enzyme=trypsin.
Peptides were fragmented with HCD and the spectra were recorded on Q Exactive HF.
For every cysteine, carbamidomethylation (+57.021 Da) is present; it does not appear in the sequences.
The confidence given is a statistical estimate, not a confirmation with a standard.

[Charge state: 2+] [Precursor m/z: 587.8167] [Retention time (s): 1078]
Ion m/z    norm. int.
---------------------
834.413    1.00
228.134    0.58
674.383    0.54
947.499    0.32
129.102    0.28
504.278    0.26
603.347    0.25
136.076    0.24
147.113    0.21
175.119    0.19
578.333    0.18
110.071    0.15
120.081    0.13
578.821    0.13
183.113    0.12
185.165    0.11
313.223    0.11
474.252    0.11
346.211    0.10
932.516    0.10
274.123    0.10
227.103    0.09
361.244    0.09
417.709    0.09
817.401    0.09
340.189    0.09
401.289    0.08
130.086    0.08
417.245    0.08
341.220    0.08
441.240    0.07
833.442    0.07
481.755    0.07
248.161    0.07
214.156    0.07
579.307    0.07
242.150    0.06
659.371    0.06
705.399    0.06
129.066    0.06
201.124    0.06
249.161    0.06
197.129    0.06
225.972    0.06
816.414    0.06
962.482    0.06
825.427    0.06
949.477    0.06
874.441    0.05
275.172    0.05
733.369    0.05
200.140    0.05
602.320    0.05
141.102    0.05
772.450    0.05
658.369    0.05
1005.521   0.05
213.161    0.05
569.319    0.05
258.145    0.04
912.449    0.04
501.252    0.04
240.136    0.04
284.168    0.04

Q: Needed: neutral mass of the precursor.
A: It is 1173.619 Da, since (m/z − 1.00728) × 2 gives that value.

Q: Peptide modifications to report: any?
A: No reportable modification.

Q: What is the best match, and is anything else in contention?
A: AGVICAVSAAQK
Chance of being right: 99%
Lower-ranked matches: none

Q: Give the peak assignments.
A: b2 at 129.066; y1-H2O at 129.102; y1-NH3 at 130.086; y1 at 147.113; internal-VI-CO at 185.165; a3 at 200.140; internal-VI at 213.161; b3 at 228.134; y2-NH3 at 258.145; internal-IC at 274.123; y2 at 275.172; a4 at 313.223; b4 at 341.220; y3 at 346.211; y4 at 417.245; y8++ at 417.709; y9++ at 474.252; b5 at 501.252; y5 at 504.278; precursor-NH3++ at 579.307; y6 at 603.347; y7 at 674.383; y8 at 834.413; y9 at 947.499

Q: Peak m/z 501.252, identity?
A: m/z 501.252: b5, the first 5 residues (AGVIC), charge 1+.

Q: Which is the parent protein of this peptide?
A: Large ribosomal subunit protein uL6 (RPL9, A0A8D3AFH2), residues 133 to 144 (other genes whose proteins hold it: 1).

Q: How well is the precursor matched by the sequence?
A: We calculate m/z 587.8161, so the error is +1.1 ppm.